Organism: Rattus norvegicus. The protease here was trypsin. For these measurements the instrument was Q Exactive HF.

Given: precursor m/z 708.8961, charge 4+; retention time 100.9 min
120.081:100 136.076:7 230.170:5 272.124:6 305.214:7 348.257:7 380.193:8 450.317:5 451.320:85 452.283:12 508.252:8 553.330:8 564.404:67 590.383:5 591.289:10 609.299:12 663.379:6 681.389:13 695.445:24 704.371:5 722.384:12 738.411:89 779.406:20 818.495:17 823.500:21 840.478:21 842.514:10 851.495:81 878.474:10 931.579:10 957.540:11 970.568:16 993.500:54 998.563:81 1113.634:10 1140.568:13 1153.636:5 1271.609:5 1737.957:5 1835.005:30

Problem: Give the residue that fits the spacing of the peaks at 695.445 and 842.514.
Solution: Observed 147.069, residue mass 147.068, matched to phenylalanine (F).

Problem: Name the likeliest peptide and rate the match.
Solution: [+304.2071]-FTQGLFPPGQGATIGVDFMIK[+304.2071]
Conf.: 0.99

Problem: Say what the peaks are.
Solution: 451.320 -> y(1); 564.404 -> y(2); 695.445 -> y(3); 842.514 -> y(4); 957.540 -> y(5); 1113.634 -> y(7); 1737.957 -> y(14); 1835.005 -> y(15); 452.283 -> b(1); 553.330 -> b(2); 681.389 -> b(3); 738.411 -> b(4); 851.495 -> b(5); 998.563 -> b(6); 663.379 -> b(3)-H2O; 823.500 -> a(5); 970.568 -> a(6); 272.124 -> internal GVD; 380.193 -> internal PPGQ; 508.252 -> internal PPGQGA; 120.081 -> Imm-F; 305.214 -> whole tag